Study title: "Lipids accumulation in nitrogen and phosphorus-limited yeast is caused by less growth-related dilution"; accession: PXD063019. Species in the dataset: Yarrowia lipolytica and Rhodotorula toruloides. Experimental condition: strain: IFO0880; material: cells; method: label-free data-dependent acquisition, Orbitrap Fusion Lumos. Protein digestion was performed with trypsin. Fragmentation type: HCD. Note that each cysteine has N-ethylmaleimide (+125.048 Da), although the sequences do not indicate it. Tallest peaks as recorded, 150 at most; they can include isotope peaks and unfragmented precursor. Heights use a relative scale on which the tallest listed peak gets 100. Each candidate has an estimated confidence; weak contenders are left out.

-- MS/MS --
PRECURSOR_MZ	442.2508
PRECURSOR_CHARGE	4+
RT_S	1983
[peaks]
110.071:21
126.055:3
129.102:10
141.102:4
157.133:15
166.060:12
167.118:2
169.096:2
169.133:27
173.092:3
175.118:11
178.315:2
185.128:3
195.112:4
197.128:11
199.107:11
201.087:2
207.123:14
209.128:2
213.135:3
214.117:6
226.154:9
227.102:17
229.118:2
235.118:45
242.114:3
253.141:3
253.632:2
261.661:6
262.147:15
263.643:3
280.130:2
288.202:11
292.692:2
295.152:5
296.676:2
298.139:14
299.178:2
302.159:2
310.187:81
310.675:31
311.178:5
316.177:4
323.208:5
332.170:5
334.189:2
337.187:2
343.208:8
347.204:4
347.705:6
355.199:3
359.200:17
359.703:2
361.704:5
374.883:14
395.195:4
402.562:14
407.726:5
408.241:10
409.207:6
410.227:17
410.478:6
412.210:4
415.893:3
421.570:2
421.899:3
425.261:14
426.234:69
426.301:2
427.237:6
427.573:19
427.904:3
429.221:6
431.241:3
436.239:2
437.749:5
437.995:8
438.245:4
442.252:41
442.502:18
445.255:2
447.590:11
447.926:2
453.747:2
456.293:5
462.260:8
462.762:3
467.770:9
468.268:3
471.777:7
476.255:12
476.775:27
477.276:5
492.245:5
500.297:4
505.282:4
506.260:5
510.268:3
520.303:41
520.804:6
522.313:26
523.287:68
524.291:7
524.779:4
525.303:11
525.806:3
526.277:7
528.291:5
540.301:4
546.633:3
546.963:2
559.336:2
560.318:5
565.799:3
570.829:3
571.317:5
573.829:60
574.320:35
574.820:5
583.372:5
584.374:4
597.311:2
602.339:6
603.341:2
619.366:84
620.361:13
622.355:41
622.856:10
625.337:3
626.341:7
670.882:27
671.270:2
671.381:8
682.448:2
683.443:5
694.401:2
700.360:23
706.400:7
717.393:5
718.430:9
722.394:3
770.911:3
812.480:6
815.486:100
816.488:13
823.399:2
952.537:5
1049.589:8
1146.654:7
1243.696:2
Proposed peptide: KPEAPPPPHPVPPHLR (confident)
Modifications: none
Calculated mass: 1764.9788 Da
Precursor mass error: -2.6 ppm
Backbone bonds with an ion: 15 of 15
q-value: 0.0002
Assigned peaks:
ion	m/z
Imm-H	110.071
int PP-28	167.118
b3-18^2+	169.096
int PV-28	169.133
int EA-28	173.092
y1	175.118
int PP	195.112
int PV	197.128
int PE-28	199.107
int EA	201.087
int PH-28	207.123
b2-17	209.128
y3^2+	213.135
b2	226.154
int PE	227.102
int PH	235.118
b5-18^2+	253.141
b5-17^2+	253.632
y4^2+	261.661
b5^2+	262.147
int PEA-18	280.130
y2	288.202
int PEA	298.139
b6-17^2+	302.159
y5^2+	310.187
b6^2+	310.675
b6^2+ M+1	311.178
int PPH	332.170
int HPV	334.189
b3-18	337.187
b3	355.199
b7^2+	359.200
b7^2+ M+1	359.703
int PEAP	395.195
b8^2+	407.726
b4-17	409.207
y15^4+	410.227
y15^4+ M+1	410.478
y3	425.261
b4	426.234
b4 M+1	427.237
int PPPH	429.221
int PHPV	431.241
precursor-18^4+	437.749
precursor-17^4+	437.995
precursor-17^4+ M+1	438.245
precursor^4+	442.252
precursor^4+ M+1	442.502
int PPHL	445.255
y12^3+	447.590
y12^3+ M+1	447.926
b9^2+	476.255
y8^2+	476.775
y8^2+ M+1	477.276
int PEAPP	492.245
b5-17	506.260
y4	522.313
b5	523.287
b5 M+1	524.291
b10^2+	524.779
y9^2+	525.303
y9^2+ M+1	525.806
int PPPPH	526.277
int PPHPV	528.291
y15^3+	546.633
y15^3+ M+1	546.963
b11-17^2+	565.799
y10^2+	573.829
b11^2+	574.320
b11^2+ M+1	574.820
y5	619.366
y11^2+	622.355
y11^2+ M+1	622.856
y12^2+	670.882
y12^2+ M+1	671.381
b7-17	700.360
y13^2+	706.400
b7	717.393
y6	718.430
y7	815.486
y7 M+1	816.488
y8	952.537
y9	1049.589
y10	1146.654
y11	1243.696